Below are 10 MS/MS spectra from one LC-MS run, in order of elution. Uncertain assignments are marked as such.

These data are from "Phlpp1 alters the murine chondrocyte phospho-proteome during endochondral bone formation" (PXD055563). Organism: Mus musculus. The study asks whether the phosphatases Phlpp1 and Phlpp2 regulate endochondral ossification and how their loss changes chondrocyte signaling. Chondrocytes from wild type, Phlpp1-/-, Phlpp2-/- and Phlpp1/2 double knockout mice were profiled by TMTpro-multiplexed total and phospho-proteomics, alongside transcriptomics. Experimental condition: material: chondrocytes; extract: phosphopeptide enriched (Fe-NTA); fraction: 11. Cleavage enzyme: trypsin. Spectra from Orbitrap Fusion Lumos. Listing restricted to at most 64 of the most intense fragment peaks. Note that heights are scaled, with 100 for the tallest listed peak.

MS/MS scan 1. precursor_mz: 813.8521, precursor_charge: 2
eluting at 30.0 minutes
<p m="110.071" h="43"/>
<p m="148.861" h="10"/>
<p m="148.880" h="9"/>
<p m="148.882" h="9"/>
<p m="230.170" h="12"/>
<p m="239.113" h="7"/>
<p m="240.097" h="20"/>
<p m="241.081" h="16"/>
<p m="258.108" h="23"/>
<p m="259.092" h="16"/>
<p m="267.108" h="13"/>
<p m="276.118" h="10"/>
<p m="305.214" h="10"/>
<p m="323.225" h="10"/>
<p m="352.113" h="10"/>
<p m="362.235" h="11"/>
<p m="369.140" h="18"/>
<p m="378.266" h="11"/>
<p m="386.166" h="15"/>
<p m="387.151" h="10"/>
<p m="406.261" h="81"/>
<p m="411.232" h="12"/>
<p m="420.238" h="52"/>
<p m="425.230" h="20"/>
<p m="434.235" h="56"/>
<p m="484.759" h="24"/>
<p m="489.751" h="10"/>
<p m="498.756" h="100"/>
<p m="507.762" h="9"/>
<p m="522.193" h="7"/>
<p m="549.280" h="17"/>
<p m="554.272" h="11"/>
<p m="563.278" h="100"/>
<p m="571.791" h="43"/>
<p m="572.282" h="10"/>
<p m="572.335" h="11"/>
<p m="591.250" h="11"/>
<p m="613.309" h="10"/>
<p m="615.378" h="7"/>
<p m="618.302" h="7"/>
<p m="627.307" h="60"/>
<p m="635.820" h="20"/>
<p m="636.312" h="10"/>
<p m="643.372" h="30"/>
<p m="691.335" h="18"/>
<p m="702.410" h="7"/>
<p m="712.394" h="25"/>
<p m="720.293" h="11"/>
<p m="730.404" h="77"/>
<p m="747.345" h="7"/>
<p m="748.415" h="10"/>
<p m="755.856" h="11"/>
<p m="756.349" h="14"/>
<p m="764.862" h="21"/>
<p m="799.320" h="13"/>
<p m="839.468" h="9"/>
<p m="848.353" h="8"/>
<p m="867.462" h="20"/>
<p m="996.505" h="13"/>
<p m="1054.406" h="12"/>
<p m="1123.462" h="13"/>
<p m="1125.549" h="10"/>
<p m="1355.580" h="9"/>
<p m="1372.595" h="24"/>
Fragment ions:
- H immonium, 110.071
- internal-HE-CO, 239.113
- y(2)-H2O, 258.108
- y(2)-NH3, 259.092
- internal-HE, 267.108
- y(2), 276.118
- whole tag, 305.214
- a(1), 378.266
- y(3)-H2O, 386.166
- y(3)-NH3, 387.151
- b(1), 406.261
- b(6)-H3PO4++, 434.235
- b(7)-H3PO4++, 498.756
- b(8)-H3PO4++, 563.278
- b(3)-H3PO4, 572.335
- b(9)-H3PO4++, 627.307
- b(4)-H3PO4, 643.372
- b(10)-H3PO4++, 691.335
- b(5)-H3PO4, 730.404
- precursor-H3PO4++, 764.862
- y(6), 799.320
- b(6)-H3PO4, 867.462
- b(7)-H3PO4, 996.505
- y(10)-H3PO4, 1123.462
- b(8)-H3PO4, 1125.549
Likeliest peptide: [TMTpro]-TPS[Phospho]ASHEEQQE (confidence 75%); else [TMTpro]-TPSAS[Phospho]HEEQQE (confidence 20%)
These differ only in where the modification sits.

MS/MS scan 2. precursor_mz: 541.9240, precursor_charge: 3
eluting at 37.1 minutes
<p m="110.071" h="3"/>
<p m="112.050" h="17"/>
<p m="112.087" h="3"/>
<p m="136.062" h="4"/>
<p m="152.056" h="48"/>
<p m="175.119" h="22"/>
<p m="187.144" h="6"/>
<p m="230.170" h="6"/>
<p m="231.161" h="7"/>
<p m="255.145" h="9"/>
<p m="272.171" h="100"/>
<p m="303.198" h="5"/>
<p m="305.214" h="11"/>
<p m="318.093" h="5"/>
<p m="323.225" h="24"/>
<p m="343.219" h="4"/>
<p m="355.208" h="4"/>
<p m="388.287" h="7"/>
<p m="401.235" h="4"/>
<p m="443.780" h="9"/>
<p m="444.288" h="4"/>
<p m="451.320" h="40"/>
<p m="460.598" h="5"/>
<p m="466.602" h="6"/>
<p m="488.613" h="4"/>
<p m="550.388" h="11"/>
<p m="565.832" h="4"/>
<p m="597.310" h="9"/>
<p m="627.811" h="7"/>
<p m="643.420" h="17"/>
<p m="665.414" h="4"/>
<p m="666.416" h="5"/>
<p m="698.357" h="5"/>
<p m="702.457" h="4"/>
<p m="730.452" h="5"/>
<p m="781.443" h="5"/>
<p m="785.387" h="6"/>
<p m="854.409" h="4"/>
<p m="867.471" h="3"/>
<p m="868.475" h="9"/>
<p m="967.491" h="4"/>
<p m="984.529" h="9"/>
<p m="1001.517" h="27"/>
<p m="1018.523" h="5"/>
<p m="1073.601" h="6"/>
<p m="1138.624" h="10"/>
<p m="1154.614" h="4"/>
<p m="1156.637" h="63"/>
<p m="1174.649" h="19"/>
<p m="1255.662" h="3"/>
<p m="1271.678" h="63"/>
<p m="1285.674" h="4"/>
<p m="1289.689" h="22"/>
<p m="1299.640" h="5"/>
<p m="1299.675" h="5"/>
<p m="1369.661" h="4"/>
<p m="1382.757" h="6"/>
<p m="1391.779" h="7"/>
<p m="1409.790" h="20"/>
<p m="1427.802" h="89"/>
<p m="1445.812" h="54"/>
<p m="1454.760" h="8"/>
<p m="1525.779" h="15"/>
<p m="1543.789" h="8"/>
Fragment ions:
- R-NH3 immonium, 112.087
- y(1), 175.119
- b(1)++, 231.161
- y(2)-NH3, 255.145
- y(2), 272.171
- whole tag, 305.214
- y(3)-H3PO4, 355.208
- y(6)-H3PO4, 597.310
- b(9)-H3PO4++, 627.811
- b(3)-H3PO4, 643.420
- y(7)-H3PO4, 698.357
- b(4)-H3PO4, 730.452
- y(8)-H3PO4, 785.387
- b(8)-H3PO4, 1073.601
Likeliest peptide: [TMTpro]-RLS[Phospho]STGGQT[Phospho]PR (confidence 90%); else [TMTpro]-RLSS[Phospho]TGGQT[Phospho]PR (confidence 10%)
These differ only in where the modification sits.
Modifications: a TMTpro tag on the N-terminus, phosphorylation on S3 and phosphorylation on T9
Chemical formula: C54[13C]7H109N19[15N]2O26P2
Share of listed intensity explained: 23%
Stretches of unproven order: L2-T9

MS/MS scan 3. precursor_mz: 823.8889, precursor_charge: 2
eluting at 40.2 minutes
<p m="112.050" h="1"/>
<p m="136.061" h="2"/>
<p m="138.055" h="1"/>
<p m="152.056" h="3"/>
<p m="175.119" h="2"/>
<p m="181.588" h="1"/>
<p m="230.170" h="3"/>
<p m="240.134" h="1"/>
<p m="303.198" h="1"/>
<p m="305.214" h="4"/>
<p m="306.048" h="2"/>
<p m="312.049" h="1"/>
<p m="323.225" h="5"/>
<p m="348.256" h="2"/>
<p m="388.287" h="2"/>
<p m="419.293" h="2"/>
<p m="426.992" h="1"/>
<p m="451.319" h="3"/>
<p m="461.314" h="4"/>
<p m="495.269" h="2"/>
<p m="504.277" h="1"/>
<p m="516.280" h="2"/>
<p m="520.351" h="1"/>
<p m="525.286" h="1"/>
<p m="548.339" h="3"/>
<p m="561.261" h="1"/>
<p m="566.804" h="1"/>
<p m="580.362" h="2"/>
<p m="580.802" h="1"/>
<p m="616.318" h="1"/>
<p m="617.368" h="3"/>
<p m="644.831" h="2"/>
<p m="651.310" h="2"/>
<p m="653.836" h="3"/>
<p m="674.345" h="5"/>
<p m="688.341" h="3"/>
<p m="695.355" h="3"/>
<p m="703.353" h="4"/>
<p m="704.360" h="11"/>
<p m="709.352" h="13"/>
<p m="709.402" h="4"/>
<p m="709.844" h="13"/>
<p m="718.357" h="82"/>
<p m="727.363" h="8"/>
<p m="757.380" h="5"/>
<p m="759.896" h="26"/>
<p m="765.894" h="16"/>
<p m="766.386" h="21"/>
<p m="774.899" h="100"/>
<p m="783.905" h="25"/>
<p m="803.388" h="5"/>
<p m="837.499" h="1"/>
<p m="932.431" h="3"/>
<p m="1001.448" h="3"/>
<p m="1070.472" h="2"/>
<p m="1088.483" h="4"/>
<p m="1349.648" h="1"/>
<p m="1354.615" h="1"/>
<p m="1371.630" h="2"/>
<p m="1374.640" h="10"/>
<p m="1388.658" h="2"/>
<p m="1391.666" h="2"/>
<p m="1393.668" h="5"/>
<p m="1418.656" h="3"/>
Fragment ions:
- whole tag, 305.214
- b(1), 461.314
- b(6)-H3PO4++, 516.280
- a(2), 520.351
- b(7)-H3PO4++, 580.802
- b(8)-H3PO4++, 616.318
- b(3)-H3PO4, 617.368
- b(9)-H3PO4++, 644.831
- y(6), 674.345
- b(10)-H3PO4++, 709.352
- precursor-H3PO4++, 774.899
- y(7), 803.388
- y(8), 932.431
- y(9)-H3PO4, 1001.448
- y(10)-H3PO4, 1088.483
Likeliest peptide: [TMTpro]-RSS[Phospho]EEREAGEI (confidence 90%); else [TMTpro]-RS[Phospho]SEEREAGEI (confidence 5%)
These differ only in where the modification sits.
Modifications: a TMTpro tag on the N-terminus and phosphorylation on S3
Chemical formula: C57[13C]7H109N18[15N]2O28P
Share of listed intensity explained: 33%
Stretches of unproven order: S2-S3, R6-I11

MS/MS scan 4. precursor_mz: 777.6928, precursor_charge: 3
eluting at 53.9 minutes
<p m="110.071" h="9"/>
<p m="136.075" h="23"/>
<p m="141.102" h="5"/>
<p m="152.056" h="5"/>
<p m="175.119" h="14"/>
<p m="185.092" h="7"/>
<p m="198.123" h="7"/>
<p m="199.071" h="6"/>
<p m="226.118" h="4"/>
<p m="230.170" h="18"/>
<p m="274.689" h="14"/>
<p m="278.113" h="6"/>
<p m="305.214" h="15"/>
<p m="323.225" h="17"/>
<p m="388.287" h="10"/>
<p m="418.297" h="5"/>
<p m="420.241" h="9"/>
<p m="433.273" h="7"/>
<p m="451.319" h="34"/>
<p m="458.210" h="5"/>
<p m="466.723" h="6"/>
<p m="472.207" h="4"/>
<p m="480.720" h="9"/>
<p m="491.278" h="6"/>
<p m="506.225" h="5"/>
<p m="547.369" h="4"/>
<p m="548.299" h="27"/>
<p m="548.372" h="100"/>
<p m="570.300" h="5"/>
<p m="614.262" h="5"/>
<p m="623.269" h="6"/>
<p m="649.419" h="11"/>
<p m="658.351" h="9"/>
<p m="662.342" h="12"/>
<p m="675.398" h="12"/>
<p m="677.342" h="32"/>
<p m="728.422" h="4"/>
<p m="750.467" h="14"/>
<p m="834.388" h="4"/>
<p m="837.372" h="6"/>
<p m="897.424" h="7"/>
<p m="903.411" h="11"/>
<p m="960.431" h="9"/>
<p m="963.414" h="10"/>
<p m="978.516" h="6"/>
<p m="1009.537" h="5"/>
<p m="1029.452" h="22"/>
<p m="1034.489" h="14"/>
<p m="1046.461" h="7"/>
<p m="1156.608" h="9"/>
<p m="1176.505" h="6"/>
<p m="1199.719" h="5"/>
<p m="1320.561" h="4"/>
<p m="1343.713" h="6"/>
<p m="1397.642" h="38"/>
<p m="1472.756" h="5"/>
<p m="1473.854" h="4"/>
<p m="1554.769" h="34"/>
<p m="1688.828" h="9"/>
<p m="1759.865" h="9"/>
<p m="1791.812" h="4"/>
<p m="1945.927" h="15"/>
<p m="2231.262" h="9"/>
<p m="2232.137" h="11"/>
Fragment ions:
- Y immonium, 136.075
- y(2)++, 274.689
- whole tag, 305.214
- b(2), 433.273
- y(1), 451.319
- b(3), 548.299
- y(2), 548.372
- y(3), 649.419
- b(4), 662.342
- y(4), 750.467
- b(6), 834.388
- b(7)-H3PO4, 903.411
- b(8)-H3PO4, 960.431
- b(10)-H3PO4, 1176.505
- b(12)-H3PO4, 1320.561
Likeliest peptide: [TMTpro]-GADNDGS[Phospho]GSESGYTTPK[TMTpro] (confidence 95%)
Modifications: a TMTpro tag on the N-terminus, phosphorylation on S7 and a TMTpro tag on K17
Chemical formula: C81[13C]14H150N21[15N]4O40P
Share of listed intensity explained: 38%
Stretches of unproven order: G1-A2, D5-G6, S7-Y13

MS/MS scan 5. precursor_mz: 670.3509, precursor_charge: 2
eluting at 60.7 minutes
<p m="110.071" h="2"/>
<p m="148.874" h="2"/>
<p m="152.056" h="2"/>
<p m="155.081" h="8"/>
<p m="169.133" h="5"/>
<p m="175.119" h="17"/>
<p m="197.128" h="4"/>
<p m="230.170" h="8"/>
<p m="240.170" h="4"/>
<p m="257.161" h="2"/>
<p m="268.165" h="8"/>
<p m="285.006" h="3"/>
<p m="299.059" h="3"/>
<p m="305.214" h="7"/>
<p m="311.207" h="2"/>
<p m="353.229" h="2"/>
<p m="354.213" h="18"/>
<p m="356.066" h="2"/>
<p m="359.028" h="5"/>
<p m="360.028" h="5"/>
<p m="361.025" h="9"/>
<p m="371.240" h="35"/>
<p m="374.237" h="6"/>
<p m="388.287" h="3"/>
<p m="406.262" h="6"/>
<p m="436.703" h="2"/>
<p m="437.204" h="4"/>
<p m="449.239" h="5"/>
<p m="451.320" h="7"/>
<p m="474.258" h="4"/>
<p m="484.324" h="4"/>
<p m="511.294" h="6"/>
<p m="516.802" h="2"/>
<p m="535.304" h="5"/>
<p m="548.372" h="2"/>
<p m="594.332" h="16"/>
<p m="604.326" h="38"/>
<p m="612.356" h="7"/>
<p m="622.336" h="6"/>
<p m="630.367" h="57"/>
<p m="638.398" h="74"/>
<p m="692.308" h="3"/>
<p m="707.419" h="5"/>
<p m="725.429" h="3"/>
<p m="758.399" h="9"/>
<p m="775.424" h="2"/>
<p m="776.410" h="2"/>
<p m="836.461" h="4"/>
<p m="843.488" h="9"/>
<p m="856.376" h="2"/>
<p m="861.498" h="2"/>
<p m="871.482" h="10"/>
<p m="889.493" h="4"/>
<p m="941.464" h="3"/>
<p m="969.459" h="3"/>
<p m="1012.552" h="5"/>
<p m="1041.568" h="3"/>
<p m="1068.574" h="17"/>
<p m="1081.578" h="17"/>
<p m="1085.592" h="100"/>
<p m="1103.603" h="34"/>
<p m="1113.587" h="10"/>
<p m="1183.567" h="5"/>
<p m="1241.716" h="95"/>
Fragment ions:
- y(1), 175.119
- y(2)-NH3, 257.161
- internal-PGI, 268.165
- whole tag, 305.214
- y(3)-H2O, 353.229
- y(3)-NH3, 354.213
- y(3), 371.240
- b(1), 406.262
- y(4), 484.324
- b(2), 535.304
- b(3)-H3PO4, 604.326
- y(6), 638.398
- y(7)-H3PO4, 707.419
- b(5)-H3PO4, 758.399
- y(8)-H3PO4, 836.461
- b(5), 856.376
- b(6)-H3PO4, 871.482
- a(6), 941.464
- b(6), 969.459
Likeliest peptide: [TMTpro]-TES[Phospho]PGIPVR (confidence 99%)
Modifications: a TMTpro tag on the N-terminus and phosphorylation on S3
Chemical formula: C49[13C]7H96N13[15N]2O20P
Share of listed intensity explained: 33%
Stretches of unproven order: P4-G5, P7-V8

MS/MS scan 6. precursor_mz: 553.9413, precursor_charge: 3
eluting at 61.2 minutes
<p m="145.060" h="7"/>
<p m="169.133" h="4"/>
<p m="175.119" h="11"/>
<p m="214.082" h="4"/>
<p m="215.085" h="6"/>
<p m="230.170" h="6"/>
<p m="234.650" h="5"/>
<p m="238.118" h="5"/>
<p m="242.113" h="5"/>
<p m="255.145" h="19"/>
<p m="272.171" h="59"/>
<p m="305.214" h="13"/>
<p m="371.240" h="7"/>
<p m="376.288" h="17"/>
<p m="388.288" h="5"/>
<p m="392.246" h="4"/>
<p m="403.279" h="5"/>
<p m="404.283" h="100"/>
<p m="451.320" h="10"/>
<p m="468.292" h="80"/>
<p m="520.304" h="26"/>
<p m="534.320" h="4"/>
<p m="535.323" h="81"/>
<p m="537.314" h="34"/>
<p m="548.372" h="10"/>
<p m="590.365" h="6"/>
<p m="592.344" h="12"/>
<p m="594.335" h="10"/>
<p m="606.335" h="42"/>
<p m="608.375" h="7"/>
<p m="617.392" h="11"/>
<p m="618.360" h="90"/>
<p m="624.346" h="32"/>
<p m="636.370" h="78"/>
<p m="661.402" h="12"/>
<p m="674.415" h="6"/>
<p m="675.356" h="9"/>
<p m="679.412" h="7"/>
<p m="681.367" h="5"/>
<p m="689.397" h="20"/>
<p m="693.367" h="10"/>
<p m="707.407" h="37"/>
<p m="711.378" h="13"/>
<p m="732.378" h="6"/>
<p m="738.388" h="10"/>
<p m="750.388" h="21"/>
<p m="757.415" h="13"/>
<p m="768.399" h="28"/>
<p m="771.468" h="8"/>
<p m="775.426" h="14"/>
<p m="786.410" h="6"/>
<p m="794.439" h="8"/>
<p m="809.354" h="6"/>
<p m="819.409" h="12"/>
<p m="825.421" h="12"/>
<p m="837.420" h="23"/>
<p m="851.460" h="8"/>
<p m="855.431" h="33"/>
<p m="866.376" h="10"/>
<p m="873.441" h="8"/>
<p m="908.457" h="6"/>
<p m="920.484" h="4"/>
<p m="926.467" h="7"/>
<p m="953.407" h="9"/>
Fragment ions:
- internal-SG, 145.060
- y(1), 175.119
- y(4)++, 234.650
- y(2)-NH3, 255.145
- y(2), 272.171
- whole tag, 305.214
- y(3), 371.240
- a(1), 376.288
- b(1), 404.283
- y(4), 468.292
- b(2), 535.323
- y(5)-H3PO4, 537.314
- a(3), 608.375
- b(3)-H2O, 618.360
- y(6)-H3PO4, 624.346
- b(3), 636.370
- a(4), 679.412
- b(4)-H2O, 689.397
- b(4), 707.407
- y(7)-H3PO4, 711.378
- y(8)-H3PO4, 768.399
- b(5), 794.439
- y(7), 809.354
- b(6), 851.460
- y(9)-H3PO4, 855.431
- y(8), 866.376
- b(7)-H2O, 920.484
- y(10)-H3PO4, 926.467
- y(9), 953.407
Likeliest peptide: [TMTpro]-VMTASGSSS[Phospho]PVPR (confidence 98%)
Modifications: a TMTpro tag on the N-terminus and phosphorylation on S9
Chemical formula: C60[13C]7H116N17[15N]2O25PS
Share of listed intensity explained: 70%
Stretches of unproven order: S7-S9

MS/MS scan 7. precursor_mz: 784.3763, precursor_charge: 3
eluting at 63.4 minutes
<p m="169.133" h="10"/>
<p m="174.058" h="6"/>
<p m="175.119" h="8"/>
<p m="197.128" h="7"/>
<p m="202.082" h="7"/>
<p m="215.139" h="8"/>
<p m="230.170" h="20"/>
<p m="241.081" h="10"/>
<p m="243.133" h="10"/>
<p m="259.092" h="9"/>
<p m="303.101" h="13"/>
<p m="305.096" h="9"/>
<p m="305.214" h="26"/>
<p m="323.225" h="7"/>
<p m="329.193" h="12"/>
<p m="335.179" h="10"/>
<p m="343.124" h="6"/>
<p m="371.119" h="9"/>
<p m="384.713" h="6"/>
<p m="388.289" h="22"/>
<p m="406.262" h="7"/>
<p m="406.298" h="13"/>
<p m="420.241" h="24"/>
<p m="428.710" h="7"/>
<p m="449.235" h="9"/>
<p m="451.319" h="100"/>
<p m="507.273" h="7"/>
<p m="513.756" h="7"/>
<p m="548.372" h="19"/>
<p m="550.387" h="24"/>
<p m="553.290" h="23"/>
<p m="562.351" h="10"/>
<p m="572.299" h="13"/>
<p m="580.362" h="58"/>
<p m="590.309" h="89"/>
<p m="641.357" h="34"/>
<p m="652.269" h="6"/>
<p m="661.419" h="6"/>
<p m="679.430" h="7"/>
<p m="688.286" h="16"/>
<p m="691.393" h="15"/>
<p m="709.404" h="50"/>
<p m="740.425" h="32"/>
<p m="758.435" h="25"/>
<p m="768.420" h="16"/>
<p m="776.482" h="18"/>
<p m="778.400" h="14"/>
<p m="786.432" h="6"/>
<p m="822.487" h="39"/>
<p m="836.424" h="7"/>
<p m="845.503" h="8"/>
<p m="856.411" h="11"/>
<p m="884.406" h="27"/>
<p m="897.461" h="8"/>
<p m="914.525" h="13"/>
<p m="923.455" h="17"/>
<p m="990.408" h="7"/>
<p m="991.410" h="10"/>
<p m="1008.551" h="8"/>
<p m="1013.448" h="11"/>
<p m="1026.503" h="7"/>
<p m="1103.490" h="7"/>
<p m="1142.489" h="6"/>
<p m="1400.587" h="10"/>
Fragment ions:
- internal-PV-CO, 169.133
- internal-PV, 197.128
- internal-SN, 202.082
- internal-EL-CO, 215.139
- internal-EE-H2O, 241.081
- internal-EL, 243.133
- internal-EE, 259.092
- whole tag, 305.214
- b(1), 420.241
- y(1), 451.319
- b(2), 507.273
- y(7)-NH3++, 553.290
- y(2)-H2O, 562.351
- y(2), 580.362
- b(3)-H3PO4, 590.309
- b(3), 688.286
- y(3)-H2O, 691.393
- y(3), 709.404
- b(5)-H3PO4, 786.432
- y(4), 822.487
- a(5), 856.411
- b(5), 884.406
- y(6), 1008.551
- b(6), 1013.448
- b(7), 1142.489
- b(10), 1400.587
Likeliest peptide: [TMTpro]-DST[Phospho]PVEESNGELEEK[TMTpro] (confidence 98%)
Modifications: a TMTpro tag on the N-terminus, phosphorylation on T3 and a TMTpro tag on K15
Chemical formula: C83[13C]14H158N19[15N]4O41P
Share of listed intensity explained: 56%
Stretches of unproven order: P4-V5, S8-N9

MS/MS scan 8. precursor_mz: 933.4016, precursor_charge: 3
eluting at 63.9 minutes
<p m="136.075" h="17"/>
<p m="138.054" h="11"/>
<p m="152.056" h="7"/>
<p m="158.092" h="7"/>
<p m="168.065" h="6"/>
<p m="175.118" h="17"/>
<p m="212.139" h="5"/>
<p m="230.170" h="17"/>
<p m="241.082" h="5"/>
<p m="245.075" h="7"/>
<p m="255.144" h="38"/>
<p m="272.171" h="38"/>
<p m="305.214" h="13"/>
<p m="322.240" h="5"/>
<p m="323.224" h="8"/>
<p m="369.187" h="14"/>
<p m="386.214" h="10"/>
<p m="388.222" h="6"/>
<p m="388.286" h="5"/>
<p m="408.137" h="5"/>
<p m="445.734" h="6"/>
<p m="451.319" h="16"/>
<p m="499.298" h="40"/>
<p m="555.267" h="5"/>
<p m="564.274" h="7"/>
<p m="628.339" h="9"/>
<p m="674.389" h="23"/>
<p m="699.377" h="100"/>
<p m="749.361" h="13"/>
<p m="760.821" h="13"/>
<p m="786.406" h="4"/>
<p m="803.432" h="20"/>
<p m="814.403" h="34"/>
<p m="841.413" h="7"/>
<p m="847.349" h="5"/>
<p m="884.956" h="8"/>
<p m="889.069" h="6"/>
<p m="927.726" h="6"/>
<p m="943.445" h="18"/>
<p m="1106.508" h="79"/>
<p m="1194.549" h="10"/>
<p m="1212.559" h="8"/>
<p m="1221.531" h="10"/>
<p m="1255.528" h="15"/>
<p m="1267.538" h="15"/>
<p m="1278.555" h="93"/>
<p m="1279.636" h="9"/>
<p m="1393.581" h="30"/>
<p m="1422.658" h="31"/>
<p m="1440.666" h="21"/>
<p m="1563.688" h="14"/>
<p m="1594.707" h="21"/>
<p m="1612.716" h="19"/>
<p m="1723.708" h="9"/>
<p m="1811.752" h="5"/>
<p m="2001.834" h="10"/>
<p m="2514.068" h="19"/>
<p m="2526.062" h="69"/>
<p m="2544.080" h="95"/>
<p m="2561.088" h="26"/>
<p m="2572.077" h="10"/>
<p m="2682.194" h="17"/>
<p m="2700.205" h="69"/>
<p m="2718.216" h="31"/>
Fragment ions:
- Y immonium, 136.075
- y(1)-NH3, 158.092
- y(1), 175.118
- internal-ED, 245.075
- y(2)-NH3, 255.144
- y(2), 272.171
- whole tag, 305.214
- y(3)-NH3, 369.187
- y(3), 386.214
- internal-DYE, 408.137
- b(6)-H3PO4++, 445.734
- y(4), 499.298
- y(5), 628.339
- b(4)-H3PO4, 674.389
- y(6), 699.377
- b(11)++, 760.821
- b(5)-H3PO4, 803.432
- y(7), 814.403
- precursor-NH3+++, 927.726
- y(8), 943.445
- y(9), 1106.508
- b(9)-H3PO4, 1194.549
- y(10), 1221.531
- y(11), 1278.555
- y(12), 1393.581
- b(11)-H3PO4, 1422.658
- y(14), 1563.688
- b(13)-H3PO4, 1594.707
- y(15), 1723.708
- b(16)-H3PO4, 2001.834
Likeliest peptide: [TMTpro]-GRSS[Phospho]ESSC[Carbamidomethyl]GLDGDYEDAELNPR (confidence 35%); else [TMTpro]-GRSSES[Phospho]SC[Carbamidomethyl]GLDGDYEDAELNPR (confidence 35%); else [TMTpro]-GRS[Phospho]SESSC[Carbamidomethyl]GLDGDYEDAELNPR (confidence 25%)
These differ only in where the modification sits.

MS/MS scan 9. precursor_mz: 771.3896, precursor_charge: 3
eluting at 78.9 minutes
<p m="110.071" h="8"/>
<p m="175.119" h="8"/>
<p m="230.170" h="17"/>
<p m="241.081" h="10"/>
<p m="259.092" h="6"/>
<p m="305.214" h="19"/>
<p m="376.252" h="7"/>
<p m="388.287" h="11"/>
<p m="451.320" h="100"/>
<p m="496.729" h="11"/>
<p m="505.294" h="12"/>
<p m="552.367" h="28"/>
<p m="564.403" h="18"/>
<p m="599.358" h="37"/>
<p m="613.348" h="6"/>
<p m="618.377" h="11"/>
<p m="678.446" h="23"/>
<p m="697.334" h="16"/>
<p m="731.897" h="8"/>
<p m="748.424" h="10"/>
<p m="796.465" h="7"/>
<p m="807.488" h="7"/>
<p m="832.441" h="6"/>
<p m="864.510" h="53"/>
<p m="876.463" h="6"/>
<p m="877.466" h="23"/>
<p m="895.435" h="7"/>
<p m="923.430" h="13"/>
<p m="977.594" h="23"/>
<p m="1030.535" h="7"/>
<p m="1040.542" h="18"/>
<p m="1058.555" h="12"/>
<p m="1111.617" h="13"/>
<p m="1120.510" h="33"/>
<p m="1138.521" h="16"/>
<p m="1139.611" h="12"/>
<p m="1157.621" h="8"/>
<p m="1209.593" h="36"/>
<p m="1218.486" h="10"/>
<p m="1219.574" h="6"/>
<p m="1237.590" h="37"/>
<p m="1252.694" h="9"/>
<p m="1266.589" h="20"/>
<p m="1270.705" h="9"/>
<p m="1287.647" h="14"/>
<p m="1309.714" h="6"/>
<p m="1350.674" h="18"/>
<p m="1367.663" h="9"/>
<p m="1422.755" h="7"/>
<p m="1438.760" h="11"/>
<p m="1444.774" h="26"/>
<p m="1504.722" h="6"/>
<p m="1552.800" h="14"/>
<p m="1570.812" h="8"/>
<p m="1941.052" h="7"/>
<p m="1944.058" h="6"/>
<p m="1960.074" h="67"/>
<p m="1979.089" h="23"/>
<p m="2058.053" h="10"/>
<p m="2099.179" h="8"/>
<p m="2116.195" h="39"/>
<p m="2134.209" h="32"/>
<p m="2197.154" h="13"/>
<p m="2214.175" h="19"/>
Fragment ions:
- whole tag, 305.214
- y(1), 451.320
- y(2), 564.403
- y(3), 678.446
- b(3)-H3PO4, 697.334
- y(4), 807.488
- y(5), 864.510
- b(5)-H3PO4, 923.430
- y(6), 977.594
- b(7)-H3PO4, 1138.521
- b(7)-H2O, 1218.486
- b(8)-H3PO4, 1237.590
- b(9)-H3PO4, 1350.674
Likeliest peptide: [TMTpro]-S[Phospho]RS[Phospho]PESQVIGENIK[TMTpro] (confidence 95%)
Modifications: a TMTpro tag on the N-terminus, phosphorylation on S1, phosphorylation on S3 and a TMTpro tag on K14
Chemical formula: C80[13C]14H162N22[15N]4O36P2
Share of listed intensity explained: 32%
Stretches of unproven order: S1-V8

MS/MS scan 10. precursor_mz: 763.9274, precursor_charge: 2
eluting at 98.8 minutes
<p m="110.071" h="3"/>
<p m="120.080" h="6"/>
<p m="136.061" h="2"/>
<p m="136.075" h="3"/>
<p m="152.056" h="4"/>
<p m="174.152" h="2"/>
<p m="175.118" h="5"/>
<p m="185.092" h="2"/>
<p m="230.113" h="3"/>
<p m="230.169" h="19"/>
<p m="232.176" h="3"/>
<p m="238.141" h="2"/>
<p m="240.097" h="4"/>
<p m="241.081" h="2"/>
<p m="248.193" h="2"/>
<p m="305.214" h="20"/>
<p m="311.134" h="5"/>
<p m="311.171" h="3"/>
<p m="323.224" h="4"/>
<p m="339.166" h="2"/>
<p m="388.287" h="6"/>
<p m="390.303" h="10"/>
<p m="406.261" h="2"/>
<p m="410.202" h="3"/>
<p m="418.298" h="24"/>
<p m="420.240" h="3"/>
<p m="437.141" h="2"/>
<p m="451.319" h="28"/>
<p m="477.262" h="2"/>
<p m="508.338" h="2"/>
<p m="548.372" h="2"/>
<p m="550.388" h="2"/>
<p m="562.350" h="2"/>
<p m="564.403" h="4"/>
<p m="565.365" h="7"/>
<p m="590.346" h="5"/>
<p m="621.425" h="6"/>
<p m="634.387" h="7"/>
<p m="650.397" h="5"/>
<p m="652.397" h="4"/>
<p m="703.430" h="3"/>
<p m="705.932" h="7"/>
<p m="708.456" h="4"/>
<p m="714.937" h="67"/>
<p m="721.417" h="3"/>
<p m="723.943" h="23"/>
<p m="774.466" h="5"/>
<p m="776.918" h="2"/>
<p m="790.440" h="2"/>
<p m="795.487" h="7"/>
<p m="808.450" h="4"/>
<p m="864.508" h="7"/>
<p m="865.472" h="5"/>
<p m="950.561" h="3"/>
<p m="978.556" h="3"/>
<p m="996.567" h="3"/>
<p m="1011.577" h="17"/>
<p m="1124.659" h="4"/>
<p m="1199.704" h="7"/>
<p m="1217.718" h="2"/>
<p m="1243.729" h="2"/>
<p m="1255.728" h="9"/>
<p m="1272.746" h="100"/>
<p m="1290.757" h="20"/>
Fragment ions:
- F immonium, 120.080
- whole tag, 305.214
- a(1), 390.303
- b(1), 418.298
- y(1), 451.319
- y(2), 564.403
- b(2), 565.365
- y(3), 621.425
- b(3)-H3PO4, 634.387
- y(4), 708.456
- precursor-H3PO4++, 714.937
- b(4)-H3PO4, 721.417
- y(5), 795.487
- b(5)-H3PO4, 808.450
- y(6)-H3PO4, 864.508
- b(6)-H3PO4, 865.472
- b(7)-H3PO4, 978.556
- y(7)-H3PO4, 1011.577
Likeliest peptide: [TMTpro]-LFS[Phospho]SSGLK[TMTpro] (confidence 80%); else [TMTpro]-LFSS[Phospho]SGLK[TMTpro] (confidence 15%)
These differ only in where the modification sits.